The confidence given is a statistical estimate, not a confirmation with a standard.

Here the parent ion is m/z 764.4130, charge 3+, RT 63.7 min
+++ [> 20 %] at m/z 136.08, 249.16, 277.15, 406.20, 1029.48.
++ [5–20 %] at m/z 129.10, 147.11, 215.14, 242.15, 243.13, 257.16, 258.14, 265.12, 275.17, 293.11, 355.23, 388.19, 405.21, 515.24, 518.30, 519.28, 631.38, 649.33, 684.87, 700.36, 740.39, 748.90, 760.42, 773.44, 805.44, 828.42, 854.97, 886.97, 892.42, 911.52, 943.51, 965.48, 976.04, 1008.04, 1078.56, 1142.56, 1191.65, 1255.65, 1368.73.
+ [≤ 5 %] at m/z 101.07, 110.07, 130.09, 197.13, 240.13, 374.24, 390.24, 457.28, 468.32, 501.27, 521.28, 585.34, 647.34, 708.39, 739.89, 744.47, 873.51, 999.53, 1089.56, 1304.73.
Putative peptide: LYELYLQLLLHQDQM[Oxidation]VQK
ID confidence: 99%
Runners-up: none in contention
Monoisotopic mass: 2290.2031 Da; Precursor mass error: +6.1 ppm; Share of listed intensity explained: 95%; Backbone bonds with an ion: 16 of 17; Source protein: Small subunit processome component 20 homolog (UTP20, O75691); Taxon: Homo sapiens; Observed mass: 2290.217 Da
Interpreted peaks: Imm-Q = 101.07, Imm-H = 110.07, y1-H2O = 129.10, y1-NH3 = 130.09, Imm-Y = 136.08, y1 = 147.11, int. EL-CO = 215.14, int. LQ = 242.15, int. EL = 243.13, a2 = 249.16, y2-H2O = 257.16, y2-NH3 = 258.14, int. YE-CO = 265.12, y2 = 275.17, b2 = 277.15, int. YE = 293.11, int. LQL = 355.23, y3 = 374.24, b3-H2O = 388.19, int. LYL = 390.24, int. YLQ = 405.21, b3 = 406.20, y4-CH4SO = 457.28, int. LQLL = 468.32, b4-H2O = 501.27, y8^2 = 515.24, int. LYLQ = 518.30, b4 = 519.28, y4 = 521.28, y5-CH4SO = 585.34, y5 = 649.33, y11^2 = 684.87, y6-CH4SO = 700.36, y12-H2O^2 = 739.89, y12-NH3^2 = 740.39, y12^2 = 748.90, y13-CH4SO^2 = 773.44, y13^2 = 805.44, y7-CH4SO = 828.42, y14-CH4SO^2 = 854.97, y14^2 = 886.97, y7 = 892.42, y15-CH4SO^2 = 911.52, y15^2 = 943.51, y8-CH4SO = 965.48, y16-CH4SO^2 = 976.04, y16-NH3^2 = 999.53, y16^2 = 1008.04, y8 = 1029.48, y9-CH4SO = 1078.56, y17^2 = 1089.56, y9 = 1142.56, y10-CH4SO = 1191.65, y10 = 1255.65, y11-CH4SO = 1304.73, y11 = 1368.73

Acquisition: The material is from Homo sapiens. Sample details: strain: HEK293; material: cells; fraction: 08. Proteolysis was carried out with trypsin. Fragmentation | HCD.